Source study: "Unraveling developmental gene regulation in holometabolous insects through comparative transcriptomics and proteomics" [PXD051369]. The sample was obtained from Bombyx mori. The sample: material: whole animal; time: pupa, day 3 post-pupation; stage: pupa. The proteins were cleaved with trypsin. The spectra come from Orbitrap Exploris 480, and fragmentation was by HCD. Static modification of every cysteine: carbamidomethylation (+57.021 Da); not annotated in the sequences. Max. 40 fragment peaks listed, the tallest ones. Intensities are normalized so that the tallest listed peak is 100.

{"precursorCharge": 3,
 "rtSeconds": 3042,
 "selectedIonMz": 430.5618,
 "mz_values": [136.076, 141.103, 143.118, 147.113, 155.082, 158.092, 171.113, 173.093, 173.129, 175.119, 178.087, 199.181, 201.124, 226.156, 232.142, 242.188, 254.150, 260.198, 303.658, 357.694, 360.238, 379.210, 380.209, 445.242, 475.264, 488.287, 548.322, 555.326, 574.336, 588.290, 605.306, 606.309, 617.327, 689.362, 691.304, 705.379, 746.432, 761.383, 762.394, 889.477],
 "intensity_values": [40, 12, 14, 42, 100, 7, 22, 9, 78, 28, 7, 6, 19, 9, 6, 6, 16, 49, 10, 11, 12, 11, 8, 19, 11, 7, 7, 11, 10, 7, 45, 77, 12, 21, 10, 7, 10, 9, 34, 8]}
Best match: SLEASLDVDGRK, 99%
Chemical formula: C53H92N16O21; Theoretical neutral mass: 1288.6623 Da; Precursor mass error: +1.0 ppm; Share of listed intensity explained: 27%; Bond coverage: 7 of 11; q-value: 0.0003; Protein match: Vitellogenin domain-containing protein (101743290, A0A8R2M810); Residues: 1082-1093; Order not shown by the fragments: S1-L2, E3-A4, S5-L6, G10-R11
Peak annotations: 147.113 -> y1, 173.129 -> a2, 201.124 -> b2, 360.238 -> y3, 445.242 -> y8^2, 475.264 -> y4, 574.336 -> y5, 689.362 -> y6, 889.477 -> y8